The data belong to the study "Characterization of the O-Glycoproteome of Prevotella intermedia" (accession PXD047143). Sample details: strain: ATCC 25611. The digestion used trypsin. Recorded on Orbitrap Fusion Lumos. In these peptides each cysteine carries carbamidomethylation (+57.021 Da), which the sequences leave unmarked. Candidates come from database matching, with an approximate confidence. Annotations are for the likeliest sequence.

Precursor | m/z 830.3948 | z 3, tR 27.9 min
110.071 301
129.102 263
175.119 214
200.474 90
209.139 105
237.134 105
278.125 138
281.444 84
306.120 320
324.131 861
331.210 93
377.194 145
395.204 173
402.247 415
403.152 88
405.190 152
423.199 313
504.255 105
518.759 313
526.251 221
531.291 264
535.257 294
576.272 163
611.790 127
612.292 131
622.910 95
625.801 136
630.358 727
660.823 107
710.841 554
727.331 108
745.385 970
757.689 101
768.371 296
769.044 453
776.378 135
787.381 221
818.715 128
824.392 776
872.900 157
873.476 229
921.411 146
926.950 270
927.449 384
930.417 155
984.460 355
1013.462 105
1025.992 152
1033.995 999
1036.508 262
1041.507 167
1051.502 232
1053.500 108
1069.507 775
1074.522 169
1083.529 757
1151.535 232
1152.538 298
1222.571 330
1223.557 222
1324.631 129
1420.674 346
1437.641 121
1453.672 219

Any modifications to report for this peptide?
Yes. What should be reported: dioxidation on M14.

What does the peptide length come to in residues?
The peptide is 22 residues long.

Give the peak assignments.
175.119 (y1), 331.210 (y3), 402.247 (y4), 531.291 (y5), 630.358 (y6), 745.385 (y7), 873.476 (y8), 1036.508 (y9), 518.759 (y9^2), 1151.535 (y10), 576.272 (y10^2), 1222.571 (y11), 611.790 (y11^2), 1420.674 (y13), 710.841 (y13^2), 926.950 (y16^2), 984.460 (y17^2), 1033.995 (y18^2), 1083.529 (y19^2), 768.371 (y20^3), 787.381 (y21^3), 324.131 (b3), 423.199 (b4), 1069.507 (b9), 535.257 (b9^2), 1453.672 (b13), 872.900 (b15^2), 930.417 (b16^2), 1074.522 (y19-18^2), 306.120 (b3-18), 405.190 (b4-18), 504.255 (b5-18), 1051.502 (b9-18), 526.251 (b9-18^2), 660.823 (b12-18^2), 921.411 (b16-18^2), 395.204 (a4), 1041.507 (a9), 824.392 (p-18^3), 209.139 (internal-HV-28), 237.134 (internal-HV), 110.071 (imm(H)), 612.292 (y11^2 iso1), 927.449 (y16^2 iso1), 1152.538 (y10 iso1)

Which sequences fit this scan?
#1 EGHVVDRFEPTADM(diox)KDVEAGVR (0.90)